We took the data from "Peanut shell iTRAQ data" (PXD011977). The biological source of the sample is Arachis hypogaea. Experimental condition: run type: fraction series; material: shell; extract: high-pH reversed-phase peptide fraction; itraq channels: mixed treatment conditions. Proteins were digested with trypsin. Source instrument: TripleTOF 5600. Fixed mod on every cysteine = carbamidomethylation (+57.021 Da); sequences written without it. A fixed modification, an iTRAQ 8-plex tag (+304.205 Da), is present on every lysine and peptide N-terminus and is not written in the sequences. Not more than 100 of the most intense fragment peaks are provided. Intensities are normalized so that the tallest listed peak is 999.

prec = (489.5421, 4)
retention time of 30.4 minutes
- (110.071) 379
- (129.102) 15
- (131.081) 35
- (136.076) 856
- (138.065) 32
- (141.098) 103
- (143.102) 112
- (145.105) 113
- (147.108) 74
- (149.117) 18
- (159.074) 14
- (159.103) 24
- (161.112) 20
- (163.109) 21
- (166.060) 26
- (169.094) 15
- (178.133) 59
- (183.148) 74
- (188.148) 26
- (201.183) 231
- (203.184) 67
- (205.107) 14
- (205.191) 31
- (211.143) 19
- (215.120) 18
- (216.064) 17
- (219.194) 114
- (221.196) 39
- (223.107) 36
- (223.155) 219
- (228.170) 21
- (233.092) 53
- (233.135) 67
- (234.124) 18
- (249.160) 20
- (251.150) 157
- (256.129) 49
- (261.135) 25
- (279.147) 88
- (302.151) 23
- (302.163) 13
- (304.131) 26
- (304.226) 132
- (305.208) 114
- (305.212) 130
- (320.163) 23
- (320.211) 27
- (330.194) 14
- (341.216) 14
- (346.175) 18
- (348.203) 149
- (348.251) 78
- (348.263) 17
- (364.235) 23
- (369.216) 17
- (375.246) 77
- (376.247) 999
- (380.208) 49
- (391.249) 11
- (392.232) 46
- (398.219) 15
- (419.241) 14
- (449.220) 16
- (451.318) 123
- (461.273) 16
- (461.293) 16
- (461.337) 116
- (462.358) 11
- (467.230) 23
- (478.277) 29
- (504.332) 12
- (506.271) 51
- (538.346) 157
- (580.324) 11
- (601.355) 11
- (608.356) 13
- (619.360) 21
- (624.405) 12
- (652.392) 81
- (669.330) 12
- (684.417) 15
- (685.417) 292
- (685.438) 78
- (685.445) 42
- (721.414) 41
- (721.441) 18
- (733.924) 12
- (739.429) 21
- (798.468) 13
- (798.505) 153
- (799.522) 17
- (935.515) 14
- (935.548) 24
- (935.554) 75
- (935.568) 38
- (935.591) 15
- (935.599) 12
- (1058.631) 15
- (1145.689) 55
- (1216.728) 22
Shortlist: {"ALYSAPIHIFSK": 0.99}
Mods: only the fixed ones; Elemental formula: C79[13C]14H147N21[15N]2O22; Matched intensity: 62%; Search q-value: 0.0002; Observed mass: 1954.139 Da
Fragment matches: [(110.071, "imm. H"), (131.081, "int. SA-CO"), (136.076, "imm. Y"), (159.074, "int. SA"), (183.148, "int. PI-CO"), (211.143, "int. PI"), (223.155, "int. IH-CO"), (251.150, "int. IH"), (256.129, "int. SAP"), (305.212, "tag ion"), (348.203, "int. PIH"), (348.251, "a1"), (364.235, "int. IHI"), (369.216, "int. SAPI"), (376.247, "b1"), (391.249, "y4-NH3++"), (398.219, "int. HIF"), (419.241, "int. APIH"), (451.318, "y1"), (461.337, "a2"), (538.346, "y2"), (608.356, "int. PIHIF"), (624.405, "a3"), (652.392, "b3"), (685.417, "y3"), (721.414, "b4-H2O"), (733.924, "y10++"), (739.429, "b4"), (798.505, "y4"), (935.568, "y5"), (1145.689, "y7"), (1216.728, "y8")]